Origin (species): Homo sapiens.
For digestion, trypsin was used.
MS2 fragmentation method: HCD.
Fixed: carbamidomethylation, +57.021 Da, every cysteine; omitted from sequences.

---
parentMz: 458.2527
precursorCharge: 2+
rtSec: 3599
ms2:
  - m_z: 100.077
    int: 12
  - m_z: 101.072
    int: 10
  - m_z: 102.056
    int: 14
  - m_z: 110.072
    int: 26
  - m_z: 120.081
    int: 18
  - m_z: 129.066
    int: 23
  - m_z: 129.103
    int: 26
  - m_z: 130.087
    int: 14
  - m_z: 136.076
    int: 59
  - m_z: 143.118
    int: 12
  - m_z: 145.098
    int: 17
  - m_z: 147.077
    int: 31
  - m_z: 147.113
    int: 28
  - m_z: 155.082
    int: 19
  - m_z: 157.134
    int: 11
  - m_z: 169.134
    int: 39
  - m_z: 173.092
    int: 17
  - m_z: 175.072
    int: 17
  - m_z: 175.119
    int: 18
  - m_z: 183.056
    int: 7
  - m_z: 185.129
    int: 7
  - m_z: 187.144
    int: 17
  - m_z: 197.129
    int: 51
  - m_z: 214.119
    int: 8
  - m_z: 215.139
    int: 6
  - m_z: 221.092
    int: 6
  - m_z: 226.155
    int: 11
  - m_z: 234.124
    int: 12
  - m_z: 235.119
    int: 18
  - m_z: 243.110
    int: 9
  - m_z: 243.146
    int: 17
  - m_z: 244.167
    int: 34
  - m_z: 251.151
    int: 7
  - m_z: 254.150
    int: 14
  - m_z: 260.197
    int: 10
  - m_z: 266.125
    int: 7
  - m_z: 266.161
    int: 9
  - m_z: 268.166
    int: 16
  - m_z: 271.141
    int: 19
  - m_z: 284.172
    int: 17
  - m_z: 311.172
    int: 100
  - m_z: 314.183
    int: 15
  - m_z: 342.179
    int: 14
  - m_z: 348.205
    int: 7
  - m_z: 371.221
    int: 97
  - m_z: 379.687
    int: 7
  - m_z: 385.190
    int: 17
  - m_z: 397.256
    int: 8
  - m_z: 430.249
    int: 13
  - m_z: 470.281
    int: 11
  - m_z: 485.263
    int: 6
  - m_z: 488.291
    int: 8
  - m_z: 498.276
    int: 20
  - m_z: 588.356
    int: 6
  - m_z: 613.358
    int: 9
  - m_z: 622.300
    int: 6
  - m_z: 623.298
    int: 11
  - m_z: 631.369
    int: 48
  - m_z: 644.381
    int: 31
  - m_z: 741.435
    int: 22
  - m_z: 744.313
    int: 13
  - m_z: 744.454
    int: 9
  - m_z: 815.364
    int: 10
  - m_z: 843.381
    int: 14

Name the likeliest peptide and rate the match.
SSPGVMLPK, probability 98%

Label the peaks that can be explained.
y1-H2O 129.103 | y1-NH3 130.087 | a2 147.077 | y1 147.113 | b2 175.072 | y2-H2O 226.155 | y2 244.167 | internal PGV 254.150 | y6-NH3++ 314.183 | y7++ 371.221 | internal PGVM 385.190 | y4-H2O 470.281 | y4 488.291 | internal PGVML 498.276 | y6 644.381 | y7 741.435